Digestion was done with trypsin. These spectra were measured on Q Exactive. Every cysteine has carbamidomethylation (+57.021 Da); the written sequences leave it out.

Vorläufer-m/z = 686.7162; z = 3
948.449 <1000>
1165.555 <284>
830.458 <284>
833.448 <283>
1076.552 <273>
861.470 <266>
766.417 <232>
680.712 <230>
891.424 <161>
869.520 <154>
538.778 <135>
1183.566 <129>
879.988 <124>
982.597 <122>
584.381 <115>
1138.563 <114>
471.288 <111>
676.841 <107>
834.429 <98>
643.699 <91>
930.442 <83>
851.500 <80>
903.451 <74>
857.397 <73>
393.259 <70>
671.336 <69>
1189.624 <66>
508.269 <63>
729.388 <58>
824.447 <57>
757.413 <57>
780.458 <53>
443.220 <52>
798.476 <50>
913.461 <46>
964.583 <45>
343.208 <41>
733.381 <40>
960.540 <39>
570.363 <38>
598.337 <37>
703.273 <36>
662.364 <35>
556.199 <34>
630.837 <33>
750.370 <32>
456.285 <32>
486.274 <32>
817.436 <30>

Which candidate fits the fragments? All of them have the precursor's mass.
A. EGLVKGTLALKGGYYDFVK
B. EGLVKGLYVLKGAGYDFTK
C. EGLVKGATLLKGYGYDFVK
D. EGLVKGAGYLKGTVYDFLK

A, that is, EGLVKGTLALKGGYYDFVK. Matched ions (b and y): 15 for A, 3 for B, 13 for C and 3 for D.

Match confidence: 99%
Interpreted peaks: y4 = 508.269; y9 2+ = 538.778; y11 2+ = 630.837; y18 3+ = 643.699; y5 = 671.336; p-H2O 3+ = 680.712; y13-NH3 2+ = 729.388; y14-H2O 2+ = 757.413; y14 2+ = 766.417; b8-H2O = 780.458; b8 = 798.476; b16-H2O 2+ = 824.447; y15 2+ = 830.458; b16 2+ = 833.448; b9-H2O = 851.500; b9 = 869.520; y16 2+ = 879.988; y7 = 891.424; y8-H2O = 930.442; y8 = 948.449; b10-H2O = 964.583; b10 = 982.597; y9 = 1076.552; y10 = 1189.624